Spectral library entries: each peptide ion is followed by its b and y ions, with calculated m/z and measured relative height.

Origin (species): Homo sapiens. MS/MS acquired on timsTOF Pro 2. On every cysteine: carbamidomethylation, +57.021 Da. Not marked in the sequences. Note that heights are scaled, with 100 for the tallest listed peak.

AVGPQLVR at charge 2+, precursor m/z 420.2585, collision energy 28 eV
```
274.187 / 39 y2+
387.271 / 43 y3+
515.330 / 31 y4+
612.383 / 30 y5+
665.398 / 79 b7+
669.404 / 100 y6+
768.473 / 30 y7+
```

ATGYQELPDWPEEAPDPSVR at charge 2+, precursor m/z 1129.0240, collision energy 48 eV
```
274.187 / 47 y2+
458.272 / 32 y4+
521.235 / 34 b5+
650.278 / 51 b6+
670.352 / 35 y6+
741.389 / 34 y7+
763.362 / 100 b7+
870.432 / 53 y8+
975.442 / 21 b9+
999.474 / 40 y9+
1096.527 / 33 y10+
1161.521 / 54 b10+
1282.606 / 31 y11+
1494.686 / 20 y13+
1516.659 / 9 b13+
1587.696 / 64 b14+
1607.770 / 41 y14+
```

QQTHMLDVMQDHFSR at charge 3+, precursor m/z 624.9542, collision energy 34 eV
```
257.124 / 55 b2+
262.151 / 54 y2+
358.172 / 60 b3+
395.186 / 100 y6++
409.219 / 49 y3+
427.695 / 17 b7++
460.706 / 60 y7++
477.229 / 67 b8++
495.231 / 33 b4+
510.240 / 40 y8++
542.749 / 63 b9++
546.278 / 40 y4+
567.753 / 59 y9++
624.296 / 75 y10++
626.271 / 39 b5+
661.305 / 40 y5+
689.816 / 82 y11++
739.356 / 27 b6+
758.345 / 39 y12++
789.364 / 34 y6+
808.869 / 41 y13++
854.383 / 69 b7+
872.898 / 27 y14++
920.404 / 28 y7+
953.451 / 56 b8+
1019.473 / 18 y8+
1134.500 / 34 y9+
1247.584 / 36 y10+
1378.624 / 34 y11+
```

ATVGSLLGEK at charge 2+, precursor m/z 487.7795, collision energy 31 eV
```
446.261 / 38 y4+
646.377 / 54 y6+
703.398 / 100 y7+
802.467 / 53 y8+
903.515 / 59 y9+
```

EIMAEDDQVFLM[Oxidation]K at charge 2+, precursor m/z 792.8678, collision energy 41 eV
```
243.134 / 90 b2+
374.174 / 60 b3+
407.232 / 14 y3+
554.301 / 16 y4+
574.254 / 43 b5+
781.428 / 95 y6+
1011.482 / 86 y8+
1031.435 / 100 b9+
1140.524 / 90 y9+
1178.503 / 84 b10+
1211.561 / 92 y10+
1342.602 / 32 y11+
```

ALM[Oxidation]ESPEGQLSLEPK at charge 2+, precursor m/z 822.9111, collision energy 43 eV
```
332.164 / 61 b3+
548.238 / 51 b5+
573.324 / 36 y5+
686.408 / 38 y6+
814.467 / 59 y7+
871.488 / 29 y8+
959.414 / 32 b9+
1000.531 / 29 y9+
1072.498 / 19 b10+
1097.584 / 100 y10+
1159.530 / 40 b11+
1184.616 / 17 y11+
1313.658 / 53 y12+
```

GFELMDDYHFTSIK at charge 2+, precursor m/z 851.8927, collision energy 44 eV
```
334.140 / 96 b3+
347.229 / 76 y3+
447.224 / 100 b4+
448.277 / 99 y4+
595.345 / 49 y5+
693.291 / 96 b6+
732.404 / 36 y6+
895.467 / 68 y7+
971.382 / 56 b8+
1010.494 / 82 y8+
1108.440 / 54 b9+
1125.521 / 51 y9+
1255.509 / 38 b10+
1256.562 / 44 y10+
1369.646 / 34 y11+
1498.688 / 9 y12+
```